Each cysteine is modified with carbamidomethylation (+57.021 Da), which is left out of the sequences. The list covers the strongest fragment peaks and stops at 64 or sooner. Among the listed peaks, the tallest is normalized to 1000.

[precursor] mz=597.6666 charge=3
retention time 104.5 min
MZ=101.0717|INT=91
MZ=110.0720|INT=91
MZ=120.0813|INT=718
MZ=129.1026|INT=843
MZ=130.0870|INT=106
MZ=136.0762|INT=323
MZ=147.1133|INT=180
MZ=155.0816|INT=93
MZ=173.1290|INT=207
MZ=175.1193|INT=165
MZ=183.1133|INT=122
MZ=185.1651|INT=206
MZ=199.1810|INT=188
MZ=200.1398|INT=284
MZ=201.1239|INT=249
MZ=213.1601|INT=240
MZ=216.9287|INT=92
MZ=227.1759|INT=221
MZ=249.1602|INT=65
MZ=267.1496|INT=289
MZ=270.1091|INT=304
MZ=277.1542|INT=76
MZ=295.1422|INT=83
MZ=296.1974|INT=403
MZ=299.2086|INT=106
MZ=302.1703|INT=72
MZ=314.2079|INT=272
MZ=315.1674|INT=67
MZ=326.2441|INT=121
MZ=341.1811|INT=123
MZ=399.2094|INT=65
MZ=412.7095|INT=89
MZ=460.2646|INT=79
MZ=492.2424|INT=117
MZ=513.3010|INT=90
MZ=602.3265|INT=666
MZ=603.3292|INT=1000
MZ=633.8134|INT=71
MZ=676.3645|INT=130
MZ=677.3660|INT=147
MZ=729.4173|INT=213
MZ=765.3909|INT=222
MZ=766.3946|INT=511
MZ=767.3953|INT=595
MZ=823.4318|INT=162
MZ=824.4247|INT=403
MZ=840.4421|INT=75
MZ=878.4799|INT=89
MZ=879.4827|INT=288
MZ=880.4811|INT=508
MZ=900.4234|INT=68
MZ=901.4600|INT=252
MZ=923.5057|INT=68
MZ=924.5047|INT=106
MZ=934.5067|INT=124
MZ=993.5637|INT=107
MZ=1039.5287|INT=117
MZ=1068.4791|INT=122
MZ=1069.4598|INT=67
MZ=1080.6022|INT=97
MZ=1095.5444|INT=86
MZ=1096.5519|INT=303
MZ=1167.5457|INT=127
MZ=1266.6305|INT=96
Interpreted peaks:
- y(1), 147.1133
- y(7)(2+), 412.7095
- y(9), 1068.4791
- y(10), 1167.5457
- y(11)(2+), 633.8134
- b(2), 200.1398
- b(3), 299.2086
- y(1)-H2O, 129.1026
- y(1)-NH3, 130.0870
- y(2)-NH3, 201.1239
- b(2)-NH3, 183.1133
- immonium H, 110.0720
Proposed peptide: AKVLLVVDEPHADWAK (90%)
Calculated mass: 1789.9727 Da
Mass error: +3.0 ppm
Bond coverage: 7 of 15
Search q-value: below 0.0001
Protein: Synapsin-2 (SYN2, Q92777)
Observed mass: 1789.978 Da
Another precursor seems to contribute: LSILYPATTGR/2 at m/z 596.34, with y(1) 175.1193, b(3) 314.2079, y(6) 602.3265, y(7) 765.3909, y(8) 878.4799

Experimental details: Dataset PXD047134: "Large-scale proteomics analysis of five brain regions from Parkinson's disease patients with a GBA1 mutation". The sample was sourced from Homo sapiens. Experimental condition: material: brain tissue; clinical group: idiopathic Parkinson's disease. The digesting enzyme was trypsin. Run on Q Exactive HF, fragmented with HCD.